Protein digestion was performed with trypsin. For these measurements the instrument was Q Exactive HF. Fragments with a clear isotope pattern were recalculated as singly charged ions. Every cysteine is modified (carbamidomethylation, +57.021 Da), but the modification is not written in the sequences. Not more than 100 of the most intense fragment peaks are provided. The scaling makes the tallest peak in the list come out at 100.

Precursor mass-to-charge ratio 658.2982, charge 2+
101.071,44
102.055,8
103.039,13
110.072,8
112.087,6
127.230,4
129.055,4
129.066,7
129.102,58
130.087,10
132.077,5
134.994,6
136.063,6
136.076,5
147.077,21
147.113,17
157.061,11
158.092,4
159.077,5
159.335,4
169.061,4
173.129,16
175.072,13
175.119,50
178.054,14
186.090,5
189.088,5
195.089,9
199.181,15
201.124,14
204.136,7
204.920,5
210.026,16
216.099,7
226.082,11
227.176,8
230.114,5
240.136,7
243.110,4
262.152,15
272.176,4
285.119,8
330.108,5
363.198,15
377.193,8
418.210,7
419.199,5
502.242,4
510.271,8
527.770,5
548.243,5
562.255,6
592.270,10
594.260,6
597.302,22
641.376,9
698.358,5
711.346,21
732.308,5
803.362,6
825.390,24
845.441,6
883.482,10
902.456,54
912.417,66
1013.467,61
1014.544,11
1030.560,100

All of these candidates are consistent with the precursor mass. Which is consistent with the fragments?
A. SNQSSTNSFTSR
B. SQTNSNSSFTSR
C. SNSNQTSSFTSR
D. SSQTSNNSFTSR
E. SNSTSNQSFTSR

SSQTSNNSFTSR, option D.

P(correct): 99%
Peak assignments: y(8)+ = 912.417; y(9)+ = 1013.467; y(1)+ = 175.119; imm Q = 101.071; y(7)+ = 825.390; y(5)+ = 597.302; y(6)+ = 711.346; a(2)+ = 147.077; y(2)+ = 262.152; y(3)+ = 363.198; b(2)+ = 175.072; b(2)-H2O+ = 157.061; b(3)-H2O+ = 285.119; y(4)+ = 510.271; imm R-NH3 = 112.087; y(1)-NH3+ = 158.092